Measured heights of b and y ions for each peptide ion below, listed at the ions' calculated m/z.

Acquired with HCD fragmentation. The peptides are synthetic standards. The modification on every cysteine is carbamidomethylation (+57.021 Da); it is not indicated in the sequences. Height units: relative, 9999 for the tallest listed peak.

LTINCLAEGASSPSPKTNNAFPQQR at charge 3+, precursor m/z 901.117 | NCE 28
```text
(175.119, 1081) = y1
(215.139, 4987) = b2
(303.178, 271) = y2
(328.223, 302) = b3
(442.266, 2119) = b4
(528.289, 5947) = y4
(602.297, 1825) = b5
(650.841, 2240) = y11++
(675.357, 1404) = y5
(694.357, 428) = y12++
(715.381, 338) = b6
(742.884, 3401) = y13++
(746.394, 969) = y6
(786.400, 3029) = y14++
(786.418, 3029) = b7
(829.916, 2802) = y15++
(860.437, 512) = y7
(865.434, 2123) = y16++
(893.945, 8363) = y17++
(958.466, 6367) = y18++
(974.480, 922) = y8
(993.985, 9999) = y19++
(1043.519, 679) = b10
(1050.527, 3942) = y20++
(1075.528, 1749) = y9
(1130.542, 2600) = y21++
(1130.551, 2600) = b11
(1244.106, 925) = y23++
(1387.708, 493) = y12
(1484.760, 1273) = y13
```

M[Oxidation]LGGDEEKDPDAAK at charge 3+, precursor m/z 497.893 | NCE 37
```text
(147.113, 3405) = y1
(218.150, 2002) = y2
(251.137, 586) = y5++
(261.127, 693) = b2
(289.187, 3562) = y3
(308.650, 68) = y6++
(318.148, 195) = b3
(372.698, 505) = y7++
(375.170, 65) = b4
(404.214, 1066) = y4
(437.219, 222) = y8++
(490.197, 106) = b5
(501.267, 9999) = y5
(501.741, 242) = y9++
(559.254, 204) = y10++
(587.765, 474) = y11++
(602.245, 50) = b11++
(616.276, 4040) = y12++
(616.294, 4040) = y6
(672.818, 213) = y13++
(744.389, 1129) = y7
(873.431, 520) = y8
(1002.474, 142) = y9
(1117.501, 51) = y10
(1231.544, 52) = y12
```

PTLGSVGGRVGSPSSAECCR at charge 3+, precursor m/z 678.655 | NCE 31
```text
(175.119, 165) = y1
(199.108, 3169) = b2
(312.192, 404) = b3
(369.213, 333) = b4
(456.245, 332) = b5
(462.767, 89) = b10++
(483.692, 493) = y8++
(495.180, 312) = y3
(534.793, 110) = b12++
(555.314, 126) = b6
(624.223, 136) = y4
(695.260, 155) = y5
(711.814, 424) = y13++
(740.325, 3073) = y14++
(770.392, 245) = b17++
(782.292, 211) = y6
(789.859, 1990) = y15++
(833.375, 2671) = y16++
(861.886, 9999) = y17++
(869.324, 212) = y7
(918.428, 9540) = y18++
(966.377, 509) = y8
(968.952, 5556) = y19++
```

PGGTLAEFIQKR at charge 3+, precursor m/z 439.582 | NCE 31
```text
(155.081, 1618) = b2
(175.119, 4011) = y1
(212.103, 1507) = b3
(216.140, 258) = y3++
(272.682, 1809) = y4++
(303.214, 2221) = y2
(313.151, 2196) = b4
(346.216, 4438) = y5++
(410.737, 1379) = y6++
(426.235, 3503) = b5
(431.272, 9999) = y3
(446.256, 2208) = y7++
(497.272, 3061) = b6
(502.798, 1610) = y8++
(544.357, 7719) = y4
(553.322, 860) = y9++
(581.833, 1617) = y10++
(610.343, 8764) = y11++
(626.314, 4194) = b7
(691.425, 8534) = y5
(773.383, 1672) = b8
(820.468, 5883) = y6
(891.505, 4926) = y7
(1004.589, 588) = y8
```

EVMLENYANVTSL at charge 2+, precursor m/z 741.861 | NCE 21
```text
(132.102, 819) = y1
(219.134, 9999) = y2
(229.118, 1771) = b2
(320.182, 5541) = y3
(360.159, 1756) = b3
(419.250, 782) = y4
(473.243, 1218) = b4
(602.285, 1516) = b5
(604.330, 1155) = y6
(716.328, 592) = b6
(767.393, 562) = y7
(879.392, 1562) = b7
(881.436, 713) = y8
(950.429, 1277) = b8
(1010.479, 466) = y9
(1064.472, 2639) = b9
(1123.563, 313) = y10
(1163.540, 4397) = b10
(1254.604, 229) = y11
(1264.588, 2370) = b11
(1351.620, 224) = b12
```